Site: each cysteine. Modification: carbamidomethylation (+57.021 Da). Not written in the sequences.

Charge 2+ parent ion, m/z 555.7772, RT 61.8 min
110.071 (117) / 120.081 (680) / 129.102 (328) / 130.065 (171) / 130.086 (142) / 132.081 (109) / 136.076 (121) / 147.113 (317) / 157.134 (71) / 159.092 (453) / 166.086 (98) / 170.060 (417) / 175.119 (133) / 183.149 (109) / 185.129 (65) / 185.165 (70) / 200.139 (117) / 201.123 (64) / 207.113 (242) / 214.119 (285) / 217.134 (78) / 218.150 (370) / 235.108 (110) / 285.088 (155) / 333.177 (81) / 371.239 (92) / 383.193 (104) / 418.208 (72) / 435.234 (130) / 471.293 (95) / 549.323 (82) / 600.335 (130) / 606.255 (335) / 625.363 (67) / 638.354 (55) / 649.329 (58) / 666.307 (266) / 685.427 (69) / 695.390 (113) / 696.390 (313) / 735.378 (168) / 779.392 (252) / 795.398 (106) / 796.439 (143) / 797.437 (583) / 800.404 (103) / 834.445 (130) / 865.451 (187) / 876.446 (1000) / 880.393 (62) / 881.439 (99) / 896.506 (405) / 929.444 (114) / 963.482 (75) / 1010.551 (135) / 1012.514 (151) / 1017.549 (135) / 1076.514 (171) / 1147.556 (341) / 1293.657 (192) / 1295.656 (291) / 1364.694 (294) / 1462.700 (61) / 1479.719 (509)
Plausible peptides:
1. FSPLDEAFGK, very high
Modified residues: none
Chemical formula: C52H75N11O16
Share of listed intensity explained: 27%
Precursor neutral mass: 1109.540 Da
Assignments: [(147.113, "y1 +K"), (666.307, "y6"), (779.392, "y7 +L"), (876.446, "y8 +P"), (963.482, "y9 +S"), (235.108, "b2 +FS"), (129.102, "y1-H2O"), (130.086, "y1-NH3"), (207.113, "a2"), (120.081, "F immonium")]
Looks chimeric with: WDAFENRFPGLDAK (3+, m/z 555.94): y2 218.150, y3 333.177, y6 600.335, y9 1017.549, y11 1293.657, y12 1364.694, y13 1479.719

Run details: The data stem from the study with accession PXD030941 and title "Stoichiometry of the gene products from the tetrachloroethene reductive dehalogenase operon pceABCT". The proteins underwent trypsin digestion. Mass spectrometer used: Orbitrap Exploris 480.